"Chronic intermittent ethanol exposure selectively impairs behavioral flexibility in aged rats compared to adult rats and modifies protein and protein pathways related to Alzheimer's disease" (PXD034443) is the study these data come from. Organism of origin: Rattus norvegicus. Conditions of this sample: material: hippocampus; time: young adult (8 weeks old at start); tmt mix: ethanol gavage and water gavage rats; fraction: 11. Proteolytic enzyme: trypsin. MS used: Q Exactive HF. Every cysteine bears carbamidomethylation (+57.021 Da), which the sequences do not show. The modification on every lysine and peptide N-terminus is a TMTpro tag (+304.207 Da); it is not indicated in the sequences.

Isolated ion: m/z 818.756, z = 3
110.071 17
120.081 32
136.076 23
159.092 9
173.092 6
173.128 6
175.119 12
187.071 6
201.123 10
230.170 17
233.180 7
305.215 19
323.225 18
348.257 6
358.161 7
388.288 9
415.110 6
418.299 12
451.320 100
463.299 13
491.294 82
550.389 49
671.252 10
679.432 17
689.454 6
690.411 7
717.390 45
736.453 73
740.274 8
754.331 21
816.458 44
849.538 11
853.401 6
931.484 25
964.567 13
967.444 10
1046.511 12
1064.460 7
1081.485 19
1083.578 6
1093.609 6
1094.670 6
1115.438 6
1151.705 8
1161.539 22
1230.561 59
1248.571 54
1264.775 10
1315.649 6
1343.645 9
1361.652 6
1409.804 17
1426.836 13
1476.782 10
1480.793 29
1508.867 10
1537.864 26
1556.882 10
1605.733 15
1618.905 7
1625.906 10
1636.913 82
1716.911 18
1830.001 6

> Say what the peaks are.
451.320,y1
491.294,b1
736.453,y4
1230.561,b8-H2O
1248.571,b8
550.389,y2
717.390,b3
816.458,b4
931.484,b5
1161.539,b7
305.215,tag ion
679.432,y3
1605.733,b11
964.567,y6
463.299,a1
1046.511,b6
849.538,y5
671.252,int. PEVDDD
201.123,int. SI
159.092,W immonium
1343.645,b9-H2O
358.161,int. IED
1361.652,b9
1093.609,y7
173.128,int. SI-CO
187.071,int. GE

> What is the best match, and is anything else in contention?
WPEVDDDSIEDLGEVK (almost certain, 99%)

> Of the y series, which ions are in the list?
y1, y2, y3, y4, y5, y6 and y7.

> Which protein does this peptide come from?
Density-regulated protein (Denr, B0BNB2), residues 178 to 193 (other genes whose proteins hold it: 1).

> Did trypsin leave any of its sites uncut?
No site was missed.

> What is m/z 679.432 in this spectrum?
m/z 679.432 corresponds to y3, i.e. the last 3 residues (EVK), charge 1+.